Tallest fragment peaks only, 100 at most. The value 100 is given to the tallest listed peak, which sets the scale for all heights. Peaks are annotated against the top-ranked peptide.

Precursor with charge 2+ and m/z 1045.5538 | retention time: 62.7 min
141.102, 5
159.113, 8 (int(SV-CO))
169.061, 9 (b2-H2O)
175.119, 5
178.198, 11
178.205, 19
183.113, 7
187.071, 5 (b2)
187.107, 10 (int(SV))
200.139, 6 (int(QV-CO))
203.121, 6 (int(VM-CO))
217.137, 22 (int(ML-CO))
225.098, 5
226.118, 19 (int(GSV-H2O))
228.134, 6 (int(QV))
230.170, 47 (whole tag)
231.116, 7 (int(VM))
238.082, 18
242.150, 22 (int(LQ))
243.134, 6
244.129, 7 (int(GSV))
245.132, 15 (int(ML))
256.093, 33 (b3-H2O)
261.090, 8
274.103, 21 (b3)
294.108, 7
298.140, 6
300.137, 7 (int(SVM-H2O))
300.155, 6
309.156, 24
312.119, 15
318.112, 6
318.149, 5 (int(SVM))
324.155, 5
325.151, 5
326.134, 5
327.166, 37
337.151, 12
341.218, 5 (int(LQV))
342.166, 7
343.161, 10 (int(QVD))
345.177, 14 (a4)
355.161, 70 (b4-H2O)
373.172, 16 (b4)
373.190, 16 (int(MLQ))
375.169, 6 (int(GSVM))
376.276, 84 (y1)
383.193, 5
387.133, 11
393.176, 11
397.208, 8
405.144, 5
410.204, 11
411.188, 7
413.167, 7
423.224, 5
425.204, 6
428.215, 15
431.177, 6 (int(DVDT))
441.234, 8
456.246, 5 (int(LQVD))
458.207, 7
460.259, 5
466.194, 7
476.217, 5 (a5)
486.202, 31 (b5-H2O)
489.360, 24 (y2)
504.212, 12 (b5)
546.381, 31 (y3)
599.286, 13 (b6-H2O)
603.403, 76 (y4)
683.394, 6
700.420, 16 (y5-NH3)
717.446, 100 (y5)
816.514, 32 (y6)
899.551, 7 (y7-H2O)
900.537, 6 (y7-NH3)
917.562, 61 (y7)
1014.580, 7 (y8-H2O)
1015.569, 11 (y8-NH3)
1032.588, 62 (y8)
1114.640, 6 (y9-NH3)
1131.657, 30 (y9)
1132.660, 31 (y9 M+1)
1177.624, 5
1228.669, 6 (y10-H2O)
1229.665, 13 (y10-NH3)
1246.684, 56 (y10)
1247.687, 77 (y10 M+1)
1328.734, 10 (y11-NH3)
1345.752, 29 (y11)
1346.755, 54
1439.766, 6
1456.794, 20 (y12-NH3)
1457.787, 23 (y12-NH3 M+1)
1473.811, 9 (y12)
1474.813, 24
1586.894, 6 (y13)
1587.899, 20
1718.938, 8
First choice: EGSVMLQVDVDTVNGGLK(tmt) - very high, 99%
Elemental formula: C86[13C]4H153N22[15N]O31S | Calculated monoisotopic mass: 2089.0928 Da | Precursor mass error: +0.1 ppm | Matched intensity: 74% | Bond coverage: 16 of 17 | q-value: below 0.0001 | Source protein: Selenium-binding protein 2 (Selenbp2, Q63836) | Protein's organism: Mus musculus | Neutral mass: 2089.093 Da

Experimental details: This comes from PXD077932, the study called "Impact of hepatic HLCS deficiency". Sample origin: Mus musculus. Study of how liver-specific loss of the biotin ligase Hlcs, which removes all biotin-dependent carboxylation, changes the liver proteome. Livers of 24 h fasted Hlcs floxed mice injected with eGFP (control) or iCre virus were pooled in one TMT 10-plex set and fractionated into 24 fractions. Experimental condition: run type: fraction series; material: liver; genotype: Hlcs floxed; time: 24 h fasted; tmt mix: eGFP-injected control and iCre-injected Hlcs liver knockout; fraction: 17. The proteins were cleaved with trypsin. Instrument and fragmentation method: Orbitrap Fusion Lumos, HCD.